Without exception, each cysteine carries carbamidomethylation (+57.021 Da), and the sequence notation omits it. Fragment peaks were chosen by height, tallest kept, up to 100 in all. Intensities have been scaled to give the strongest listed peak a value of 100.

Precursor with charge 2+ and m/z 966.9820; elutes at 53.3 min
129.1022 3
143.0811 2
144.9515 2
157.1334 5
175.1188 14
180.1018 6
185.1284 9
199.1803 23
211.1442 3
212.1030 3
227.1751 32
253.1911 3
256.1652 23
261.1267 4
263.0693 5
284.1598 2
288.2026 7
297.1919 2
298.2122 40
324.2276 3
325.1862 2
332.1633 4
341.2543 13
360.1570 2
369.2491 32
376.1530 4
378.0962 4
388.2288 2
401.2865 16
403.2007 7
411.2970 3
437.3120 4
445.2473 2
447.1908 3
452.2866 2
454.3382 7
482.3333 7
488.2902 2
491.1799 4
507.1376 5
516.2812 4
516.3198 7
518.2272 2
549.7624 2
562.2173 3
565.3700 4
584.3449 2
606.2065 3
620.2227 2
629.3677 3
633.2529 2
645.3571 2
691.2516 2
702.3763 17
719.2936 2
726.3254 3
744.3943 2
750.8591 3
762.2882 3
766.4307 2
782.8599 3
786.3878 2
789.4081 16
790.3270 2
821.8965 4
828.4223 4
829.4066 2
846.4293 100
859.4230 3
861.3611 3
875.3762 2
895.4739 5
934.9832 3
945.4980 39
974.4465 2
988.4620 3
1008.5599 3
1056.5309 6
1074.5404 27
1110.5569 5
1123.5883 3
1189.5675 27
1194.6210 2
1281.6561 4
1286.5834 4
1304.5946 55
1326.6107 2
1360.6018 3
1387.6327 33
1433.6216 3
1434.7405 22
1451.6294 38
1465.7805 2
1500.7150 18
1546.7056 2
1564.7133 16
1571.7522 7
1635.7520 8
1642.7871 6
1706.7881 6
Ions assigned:
ion	m/z
int AA	143.0811
int LA-CO	157.1334
y1+	175.1188
int LA	185.1284
a2+	199.1803
b2+	227.1751
int LAA	256.1652
int LM[Oxidation]	261.1267
int M[Oxidation]D	263.0693
y2+	288.2026
b3+	298.2122
int ALM[Oxidation]	332.1633
a4+	341.2543
b4+	369.2491
int LM[Oxidation]D	376.1530
int M[Oxidation]DD	378.0962
y3+	401.2865
int AALM[Oxidation]	403.2007
int ALM[Oxidation]D	447.1908
a5+	454.3382
b5+	482.3333
int LM[Oxidation]DD	491.1799
int M[Oxidation]DDE	507.1376
b6-CH4SO+	565.3700
b6+	629.3677
y5+	645.3571
y6+	702.3763
y13++	726.3254
b7+	744.3943
y14-CH4SO++	750.8591
y14++	782.8599
y7+	789.4081
y8-H2O+	828.4223
y8-NH3+	829.4066
y8+	846.4293
b8+	859.4230
prec-CH4SO++	934.9832
y9+	945.4980
b9+	988.4620
y10-H2O+	1056.5309
y10+	1074.5404
y11+	1189.5675
y12-H2O+	1286.5834
y12+	1304.5946
y13-CH4SO+	1387.6327
y13-H2O+	1433.6216
y13+	1451.6294
y14-CH4SO+	1500.7150
y14-H2O+	1546.7056
y14+	1564.7133
y15-CH4SO+	1571.7522
y15+	1635.7520
y16-CH4SO+	1642.7871
y16+	1706.7881
Candidates, best first: {"LLAALM[Oxidation]DDEVGSGEDLLR": "very strong"}
Formula: C81H137N21O31S | Intensity explained: 83% | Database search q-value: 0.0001 | Species: Homo sapiens | Observed mass: 1931.949 Da

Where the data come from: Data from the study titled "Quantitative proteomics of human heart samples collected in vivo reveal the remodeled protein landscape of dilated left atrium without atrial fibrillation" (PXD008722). The specimen is from Homo sapiens. Sample conditions: material: right atrium biopsy; clinical group: mitral valve regurgitation; fraction: 12. The peptides come from proteins digested with trypsin. Spectra from Q Exactive, fragmentation method HCD.